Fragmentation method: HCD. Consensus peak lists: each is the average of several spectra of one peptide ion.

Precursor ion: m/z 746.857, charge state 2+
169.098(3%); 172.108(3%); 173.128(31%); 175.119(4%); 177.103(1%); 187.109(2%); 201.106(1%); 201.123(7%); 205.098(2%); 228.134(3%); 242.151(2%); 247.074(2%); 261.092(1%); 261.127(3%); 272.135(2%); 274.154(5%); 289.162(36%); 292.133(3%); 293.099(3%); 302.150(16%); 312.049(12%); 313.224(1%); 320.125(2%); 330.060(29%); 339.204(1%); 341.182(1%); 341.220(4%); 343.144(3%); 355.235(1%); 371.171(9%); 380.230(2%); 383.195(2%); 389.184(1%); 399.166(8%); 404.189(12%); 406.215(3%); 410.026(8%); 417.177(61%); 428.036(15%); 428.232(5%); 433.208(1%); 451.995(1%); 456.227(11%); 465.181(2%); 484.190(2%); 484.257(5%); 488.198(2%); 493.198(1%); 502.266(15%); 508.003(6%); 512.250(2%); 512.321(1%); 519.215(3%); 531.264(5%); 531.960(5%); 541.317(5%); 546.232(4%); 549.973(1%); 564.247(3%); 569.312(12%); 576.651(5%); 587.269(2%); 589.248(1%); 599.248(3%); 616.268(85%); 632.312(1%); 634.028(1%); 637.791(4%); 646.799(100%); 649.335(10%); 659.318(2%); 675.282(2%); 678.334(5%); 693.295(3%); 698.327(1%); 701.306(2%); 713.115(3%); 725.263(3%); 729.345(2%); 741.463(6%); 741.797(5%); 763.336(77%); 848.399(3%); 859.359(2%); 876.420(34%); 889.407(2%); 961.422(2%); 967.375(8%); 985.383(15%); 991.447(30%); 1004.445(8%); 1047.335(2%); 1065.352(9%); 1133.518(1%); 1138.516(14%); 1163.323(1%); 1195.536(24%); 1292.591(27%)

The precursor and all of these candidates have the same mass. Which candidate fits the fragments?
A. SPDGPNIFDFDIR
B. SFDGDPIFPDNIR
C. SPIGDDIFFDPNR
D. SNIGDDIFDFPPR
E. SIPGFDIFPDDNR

E, sequence SIPGFDIFPDDNR.

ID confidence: 99%
Annotated peaks:
| m/z | ion |
|---|---|
| 646.80 | y11++ |
| 616.27 | y5 |
| 763.34 | y6 |
| 417.18 | internal-PGFD |
| 289.16 | y2 |
| 876.42 | y7 |
| 173.13 | a2 |
| 991.45 | y8 |
| 1292.59 | y11 |
| 1195.54 | y10 |
| 302.15 | internal-PGF |
| 502.27 | b5 |
| 1138.52 | y9 |
| 404.19 | y3 |
| 201.12 | b2 |
| 484.26 | b5-H2O |
| 637.79 | y11-H2O++ |
| 175.12 | y1 |
| 519.22 | y4 |
| 599.25 | y5-NH3 |
| 205.10 | internal-GF |
| 272.14 | y2-NH3 |
| 320.13 | internal-GFD |
| 177.10 | internal-GF-CO |
| 433.21 | internal-GFDI |